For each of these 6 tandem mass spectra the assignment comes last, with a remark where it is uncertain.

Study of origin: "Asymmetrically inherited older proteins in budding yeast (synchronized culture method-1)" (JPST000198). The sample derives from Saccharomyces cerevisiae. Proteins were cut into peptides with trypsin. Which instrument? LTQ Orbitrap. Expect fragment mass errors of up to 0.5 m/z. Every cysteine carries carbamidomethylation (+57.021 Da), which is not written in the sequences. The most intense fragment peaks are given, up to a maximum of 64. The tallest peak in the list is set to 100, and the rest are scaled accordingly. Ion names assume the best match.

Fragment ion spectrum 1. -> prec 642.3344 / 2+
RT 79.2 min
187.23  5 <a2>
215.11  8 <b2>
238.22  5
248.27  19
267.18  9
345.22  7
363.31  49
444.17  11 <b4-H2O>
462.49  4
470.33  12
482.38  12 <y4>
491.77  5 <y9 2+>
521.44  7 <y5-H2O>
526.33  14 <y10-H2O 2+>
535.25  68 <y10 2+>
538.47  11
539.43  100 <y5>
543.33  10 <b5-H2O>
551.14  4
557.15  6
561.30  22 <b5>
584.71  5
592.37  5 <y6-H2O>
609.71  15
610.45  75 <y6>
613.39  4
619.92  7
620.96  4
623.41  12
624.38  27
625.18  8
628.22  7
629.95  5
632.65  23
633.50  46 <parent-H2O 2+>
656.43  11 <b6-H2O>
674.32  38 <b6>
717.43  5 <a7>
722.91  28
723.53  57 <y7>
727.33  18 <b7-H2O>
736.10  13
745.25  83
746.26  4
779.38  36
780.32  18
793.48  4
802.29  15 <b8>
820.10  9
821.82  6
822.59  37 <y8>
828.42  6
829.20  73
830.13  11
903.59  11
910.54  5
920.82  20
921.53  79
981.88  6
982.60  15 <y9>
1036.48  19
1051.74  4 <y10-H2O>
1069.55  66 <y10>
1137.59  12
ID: DVSCVIAGLDTK(+6.02), 99%
Elemental formula: C47[13C]6H92N14O20S | Organism: Saccharomyces cerevisiae | Residues whose order the peaks leave open: D1-V2, L9-K12

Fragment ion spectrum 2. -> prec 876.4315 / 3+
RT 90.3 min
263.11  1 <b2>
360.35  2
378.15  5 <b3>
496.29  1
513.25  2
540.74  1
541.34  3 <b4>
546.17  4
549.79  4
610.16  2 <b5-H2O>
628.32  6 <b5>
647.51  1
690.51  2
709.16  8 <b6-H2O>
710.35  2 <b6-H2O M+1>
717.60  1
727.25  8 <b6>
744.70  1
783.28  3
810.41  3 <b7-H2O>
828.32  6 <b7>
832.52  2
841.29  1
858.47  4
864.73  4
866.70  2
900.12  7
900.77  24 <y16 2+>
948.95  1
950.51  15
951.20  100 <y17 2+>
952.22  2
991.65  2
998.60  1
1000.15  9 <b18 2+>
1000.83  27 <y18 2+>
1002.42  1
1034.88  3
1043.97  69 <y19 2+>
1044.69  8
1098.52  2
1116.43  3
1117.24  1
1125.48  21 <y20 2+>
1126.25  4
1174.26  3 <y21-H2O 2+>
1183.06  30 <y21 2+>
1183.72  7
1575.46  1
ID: DFDYSVTPEEGALVPEK(+6.02)DDTFLK(+6.02), 90%
Elemental formula: C106[13C]12H175N25O42 | Organism: Saccharomyces cerevisiae | Residues whose order the peaks leave open: D1-F2, P8-D18, D19-K23

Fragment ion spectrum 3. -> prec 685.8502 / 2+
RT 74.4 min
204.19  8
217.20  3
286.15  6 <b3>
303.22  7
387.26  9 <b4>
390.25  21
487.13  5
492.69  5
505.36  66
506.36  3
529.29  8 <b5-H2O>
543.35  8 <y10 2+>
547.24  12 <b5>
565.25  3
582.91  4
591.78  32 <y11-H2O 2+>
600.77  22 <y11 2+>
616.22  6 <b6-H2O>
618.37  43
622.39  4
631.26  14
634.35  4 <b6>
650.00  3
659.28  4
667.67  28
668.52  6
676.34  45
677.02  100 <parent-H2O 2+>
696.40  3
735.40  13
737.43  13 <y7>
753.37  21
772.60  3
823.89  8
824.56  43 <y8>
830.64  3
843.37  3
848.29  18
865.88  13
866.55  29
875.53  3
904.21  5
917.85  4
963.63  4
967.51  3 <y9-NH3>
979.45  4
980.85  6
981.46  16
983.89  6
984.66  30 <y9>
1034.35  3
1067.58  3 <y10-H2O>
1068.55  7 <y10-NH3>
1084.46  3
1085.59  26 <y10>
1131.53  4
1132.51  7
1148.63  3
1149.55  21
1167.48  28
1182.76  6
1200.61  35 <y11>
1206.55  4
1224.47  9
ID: GIDTCSLIDSVGK(+6.02), 80% / anything else, 20%

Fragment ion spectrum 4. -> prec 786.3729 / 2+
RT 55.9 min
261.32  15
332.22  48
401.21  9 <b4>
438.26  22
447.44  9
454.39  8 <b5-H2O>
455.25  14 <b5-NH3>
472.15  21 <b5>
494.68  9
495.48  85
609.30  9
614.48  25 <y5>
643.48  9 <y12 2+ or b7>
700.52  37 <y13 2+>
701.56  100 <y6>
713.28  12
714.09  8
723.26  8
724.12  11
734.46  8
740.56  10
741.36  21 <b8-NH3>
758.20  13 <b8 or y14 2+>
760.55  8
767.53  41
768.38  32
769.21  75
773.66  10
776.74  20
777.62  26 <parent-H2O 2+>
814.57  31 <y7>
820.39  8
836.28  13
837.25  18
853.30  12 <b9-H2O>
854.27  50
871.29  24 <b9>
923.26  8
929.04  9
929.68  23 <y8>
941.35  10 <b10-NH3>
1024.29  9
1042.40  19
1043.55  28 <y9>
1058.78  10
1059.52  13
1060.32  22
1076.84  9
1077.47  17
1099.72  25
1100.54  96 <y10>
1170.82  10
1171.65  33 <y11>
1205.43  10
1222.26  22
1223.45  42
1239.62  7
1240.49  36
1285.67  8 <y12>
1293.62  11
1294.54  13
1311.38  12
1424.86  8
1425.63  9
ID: GDNNAGNDISLYANK(+6.02), 99%
Elemental formula: C58[13C]6H100N20O26 | Organism: Saccharomyces cerevisiae | Residues whose order the peaks leave open: G1-D2, L11-K15

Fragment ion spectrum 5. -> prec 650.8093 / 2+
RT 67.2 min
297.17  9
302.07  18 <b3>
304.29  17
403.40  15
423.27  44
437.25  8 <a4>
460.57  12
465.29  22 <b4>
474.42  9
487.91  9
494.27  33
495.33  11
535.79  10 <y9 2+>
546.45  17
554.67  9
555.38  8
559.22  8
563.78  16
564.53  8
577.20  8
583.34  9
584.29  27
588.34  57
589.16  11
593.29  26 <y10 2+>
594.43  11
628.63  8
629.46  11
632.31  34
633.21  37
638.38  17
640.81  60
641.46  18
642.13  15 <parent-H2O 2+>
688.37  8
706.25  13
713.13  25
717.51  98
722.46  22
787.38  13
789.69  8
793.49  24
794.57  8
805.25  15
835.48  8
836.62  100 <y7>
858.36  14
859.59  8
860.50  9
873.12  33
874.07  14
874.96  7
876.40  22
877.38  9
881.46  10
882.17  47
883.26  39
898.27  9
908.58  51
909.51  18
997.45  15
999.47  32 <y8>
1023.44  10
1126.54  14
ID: DDAYLENAVER(+6.02), 95%
Elemental formula: C48[13C]6H83N15O22 | Organism: Saccharomyces cerevisiae | Residues whose order the peaks leave open: L5-R11

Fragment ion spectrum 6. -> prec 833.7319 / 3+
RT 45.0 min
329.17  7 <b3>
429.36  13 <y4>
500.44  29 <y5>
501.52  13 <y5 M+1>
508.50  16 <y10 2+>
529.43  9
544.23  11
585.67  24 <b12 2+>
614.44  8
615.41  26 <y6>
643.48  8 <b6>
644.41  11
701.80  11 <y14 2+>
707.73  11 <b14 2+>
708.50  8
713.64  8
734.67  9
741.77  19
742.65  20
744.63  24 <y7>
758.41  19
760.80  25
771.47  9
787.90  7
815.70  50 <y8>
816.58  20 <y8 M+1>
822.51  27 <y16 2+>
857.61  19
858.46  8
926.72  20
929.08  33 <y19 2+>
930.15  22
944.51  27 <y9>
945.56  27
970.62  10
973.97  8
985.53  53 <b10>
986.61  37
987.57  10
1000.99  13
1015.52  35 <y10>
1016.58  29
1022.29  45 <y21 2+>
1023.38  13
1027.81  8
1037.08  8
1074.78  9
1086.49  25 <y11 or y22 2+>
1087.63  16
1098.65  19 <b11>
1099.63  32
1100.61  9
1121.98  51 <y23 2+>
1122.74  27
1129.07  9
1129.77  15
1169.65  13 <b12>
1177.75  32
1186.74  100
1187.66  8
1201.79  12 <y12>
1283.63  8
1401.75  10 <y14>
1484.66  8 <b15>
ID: KEAQADAAAEIAEDAAEAEDAGKPK, 99%
Elemental formula: C103H167N29O43 | Organism: Saccharomyces cerevisiae | Residues whose order the peaks leave open: K1-E2, A5-D6, G22-K25